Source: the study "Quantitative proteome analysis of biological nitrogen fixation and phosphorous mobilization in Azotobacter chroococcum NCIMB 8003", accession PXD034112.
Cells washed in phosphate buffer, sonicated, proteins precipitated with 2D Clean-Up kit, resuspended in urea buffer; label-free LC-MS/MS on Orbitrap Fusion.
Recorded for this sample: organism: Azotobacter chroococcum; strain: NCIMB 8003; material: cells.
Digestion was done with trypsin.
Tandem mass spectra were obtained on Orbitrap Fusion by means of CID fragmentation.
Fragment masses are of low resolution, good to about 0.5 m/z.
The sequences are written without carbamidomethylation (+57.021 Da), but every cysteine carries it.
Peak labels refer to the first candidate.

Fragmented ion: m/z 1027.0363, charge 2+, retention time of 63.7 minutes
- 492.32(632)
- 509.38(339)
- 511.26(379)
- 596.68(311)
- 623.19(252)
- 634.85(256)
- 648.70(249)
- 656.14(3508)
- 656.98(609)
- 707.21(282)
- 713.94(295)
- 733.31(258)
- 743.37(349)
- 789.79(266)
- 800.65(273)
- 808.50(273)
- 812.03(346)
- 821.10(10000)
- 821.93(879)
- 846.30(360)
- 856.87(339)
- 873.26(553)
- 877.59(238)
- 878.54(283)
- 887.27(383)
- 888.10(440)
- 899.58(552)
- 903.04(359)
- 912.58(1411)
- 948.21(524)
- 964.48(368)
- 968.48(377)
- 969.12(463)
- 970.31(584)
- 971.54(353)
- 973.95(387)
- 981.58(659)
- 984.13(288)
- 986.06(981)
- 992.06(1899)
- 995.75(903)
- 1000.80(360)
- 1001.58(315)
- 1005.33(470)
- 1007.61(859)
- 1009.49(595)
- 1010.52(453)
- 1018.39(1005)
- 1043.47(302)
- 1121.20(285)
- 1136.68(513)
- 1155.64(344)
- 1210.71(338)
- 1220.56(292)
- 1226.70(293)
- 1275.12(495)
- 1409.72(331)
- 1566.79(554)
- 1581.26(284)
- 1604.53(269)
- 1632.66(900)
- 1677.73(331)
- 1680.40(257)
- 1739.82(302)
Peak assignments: 492.32 is y4, 912.58 is y8, 656.14 is y11(2+) +REI, 821.10 is y15(2+), 878.54 is y16(2+) +D, 743.37 is b8, 899.58 is b9 +R, 1632.66 is b16, 808.50 is y7-17, 1007.61 is y9-18, 1136.68 is y10-18, 1566.79 is y14-17, 1210.71 is b12-18, 1018.39 is parent-18(2+)
Top hit: AILDGTGDREISTTMAFVR
How sure: probable
Other possibilities: -
Modifications: none | Matched intensity: 50% | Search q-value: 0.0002 | Neutral mass: 2052.058 Da